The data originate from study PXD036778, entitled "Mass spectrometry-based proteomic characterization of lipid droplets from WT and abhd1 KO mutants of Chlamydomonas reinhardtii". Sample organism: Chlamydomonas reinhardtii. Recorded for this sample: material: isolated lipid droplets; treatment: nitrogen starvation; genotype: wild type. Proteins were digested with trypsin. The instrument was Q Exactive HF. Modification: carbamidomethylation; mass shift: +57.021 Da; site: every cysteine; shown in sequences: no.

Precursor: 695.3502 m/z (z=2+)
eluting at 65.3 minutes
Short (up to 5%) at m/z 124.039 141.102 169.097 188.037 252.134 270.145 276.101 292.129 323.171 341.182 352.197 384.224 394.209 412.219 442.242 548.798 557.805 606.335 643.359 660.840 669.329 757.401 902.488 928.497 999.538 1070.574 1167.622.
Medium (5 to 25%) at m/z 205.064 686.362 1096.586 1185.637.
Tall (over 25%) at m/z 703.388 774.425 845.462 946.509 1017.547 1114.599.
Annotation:
  141.102 internal-AP-28
  169.097 internal-AP
  205.064 b2
  252.134 internal-PAT-18
  270.145 internal-PAT
  276.101 b3
  341.182 internal-APAT
  412.219 internal-PATAA
  442.242 y4-17
  548.798 y11-18^2+
  557.805 y11^2+
  606.335 y5
  686.362 y6-17
  703.388 y6
  757.401 y7-17
  774.425 y7
  845.462 y8
  928.497 y9-18
  946.509 y9
  999.538 y10-18
  1017.547 y10
  1096.586 y11-18
  1114.599 y11
  1167.622 y12-18
  1185.637 y12
What it could be:
  GM(+15.99)APATAAPFNGLR (99%)
Chemical formula: C60H96N18O18S
Calculated monoisotopic mass: 1388.6871 Da
Error: -0.9 ppm
Backbone bonds with an ion: 8 of 13
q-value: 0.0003
Stretches of unproven order: G1-M2, F10-R14